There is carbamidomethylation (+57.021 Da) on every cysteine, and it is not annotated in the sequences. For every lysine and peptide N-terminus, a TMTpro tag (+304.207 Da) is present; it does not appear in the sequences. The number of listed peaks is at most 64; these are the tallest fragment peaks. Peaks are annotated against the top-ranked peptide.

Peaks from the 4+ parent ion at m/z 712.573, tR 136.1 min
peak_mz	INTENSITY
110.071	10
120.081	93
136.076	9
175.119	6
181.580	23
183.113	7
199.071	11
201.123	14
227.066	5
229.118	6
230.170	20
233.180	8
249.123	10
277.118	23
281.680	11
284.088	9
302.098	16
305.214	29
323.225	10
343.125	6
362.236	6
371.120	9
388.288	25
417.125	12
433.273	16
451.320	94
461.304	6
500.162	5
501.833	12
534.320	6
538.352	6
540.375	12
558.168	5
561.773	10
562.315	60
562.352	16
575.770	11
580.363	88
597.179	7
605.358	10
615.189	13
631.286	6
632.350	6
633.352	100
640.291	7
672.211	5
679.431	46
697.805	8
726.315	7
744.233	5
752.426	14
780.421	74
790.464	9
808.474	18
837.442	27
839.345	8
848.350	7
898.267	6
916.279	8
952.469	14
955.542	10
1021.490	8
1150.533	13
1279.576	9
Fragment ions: b4 633.35, y1 451.32, immonium F 120.08, y2 580.36, b5 780.42, b3 562.32, y3 679.43, intact tag 305.21, b6 837.44, internal FE 277.12, y4 808.47, y2-H2O 562.35, internal EDG 302.10, b2 433.27, a5 752.43, internal EV-CO 201.12, b7 952.47, b9-H3PO4 1150.53, internal DGED 417.13, y2-H2O++ 281.68, y5 955.54, internal FE-CO 249.12, a4 605.36, b10-H3PO4 1279.58, internal EDG-H2O 284.09, y4-H2O 790.46, b8-H3PO4 1021.49, a3 534.32, internal EV 229.12, b1 362.24
Candidate: GAEAFGDS[Phospho]EEDGEDVFEVEK
Estimated confidence: 0.99
Mods: phosphorylation on S8
Monoisotopic mass: 2846.2668 Da
Bond coverage: 12 of 19
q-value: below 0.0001
Residues the ladder does not order: S8-V15

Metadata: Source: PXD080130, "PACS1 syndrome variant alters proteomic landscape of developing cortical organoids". Species of origin: Homo sapiens. Sample details: material: cortical organoids. For digestion, trypsin was used. Instrument and fragmentation method: Orbitrap Fusion Lumos, HCD.